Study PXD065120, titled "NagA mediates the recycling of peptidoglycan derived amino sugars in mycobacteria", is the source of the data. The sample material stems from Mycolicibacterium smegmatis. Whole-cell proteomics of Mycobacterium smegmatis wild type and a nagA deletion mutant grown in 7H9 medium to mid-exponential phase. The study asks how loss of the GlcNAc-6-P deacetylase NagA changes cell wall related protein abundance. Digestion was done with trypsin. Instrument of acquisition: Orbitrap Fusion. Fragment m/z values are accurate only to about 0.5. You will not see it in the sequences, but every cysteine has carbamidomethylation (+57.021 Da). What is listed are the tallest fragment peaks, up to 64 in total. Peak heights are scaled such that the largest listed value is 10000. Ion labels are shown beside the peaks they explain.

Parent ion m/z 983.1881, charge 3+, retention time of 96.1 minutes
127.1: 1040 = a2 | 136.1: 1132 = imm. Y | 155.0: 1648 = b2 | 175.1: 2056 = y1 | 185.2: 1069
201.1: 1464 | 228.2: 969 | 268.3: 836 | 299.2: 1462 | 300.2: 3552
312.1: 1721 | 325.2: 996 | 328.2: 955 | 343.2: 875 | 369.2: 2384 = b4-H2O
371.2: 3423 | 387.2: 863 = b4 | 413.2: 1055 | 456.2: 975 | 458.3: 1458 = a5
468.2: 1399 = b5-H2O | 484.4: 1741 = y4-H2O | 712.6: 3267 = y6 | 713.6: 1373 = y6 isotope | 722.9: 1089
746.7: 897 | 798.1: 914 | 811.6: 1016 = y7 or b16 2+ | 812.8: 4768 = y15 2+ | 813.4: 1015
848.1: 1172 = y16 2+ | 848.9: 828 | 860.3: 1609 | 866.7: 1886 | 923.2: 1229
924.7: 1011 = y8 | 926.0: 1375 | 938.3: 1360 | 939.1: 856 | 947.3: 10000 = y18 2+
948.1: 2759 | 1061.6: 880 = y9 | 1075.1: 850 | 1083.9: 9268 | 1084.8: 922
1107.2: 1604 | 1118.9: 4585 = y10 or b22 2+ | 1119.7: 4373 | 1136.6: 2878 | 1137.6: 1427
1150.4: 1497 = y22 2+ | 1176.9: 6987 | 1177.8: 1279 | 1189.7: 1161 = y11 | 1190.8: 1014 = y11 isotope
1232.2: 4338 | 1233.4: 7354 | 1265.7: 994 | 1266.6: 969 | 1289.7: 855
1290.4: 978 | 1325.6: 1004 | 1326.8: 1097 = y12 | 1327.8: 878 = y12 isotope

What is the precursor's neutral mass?
2946.542 Da, i.e. (m/z − 1.00728) × 3.

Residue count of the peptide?
The peptide has 28 residues.

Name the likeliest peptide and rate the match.
GPMTVYSGFDPTAPSLHAGHLVPLLTLR
Confidence: secure, 99%
Runners-up: none

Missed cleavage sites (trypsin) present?
Missed sites: 0.

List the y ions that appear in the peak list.
y1, y6, y8, y9, y11, y12, y15, y16, y18 and y22.

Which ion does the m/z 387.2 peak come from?
That peak, m/z 387.2, is b4: the first 4 residues (GPMT), charge 1+.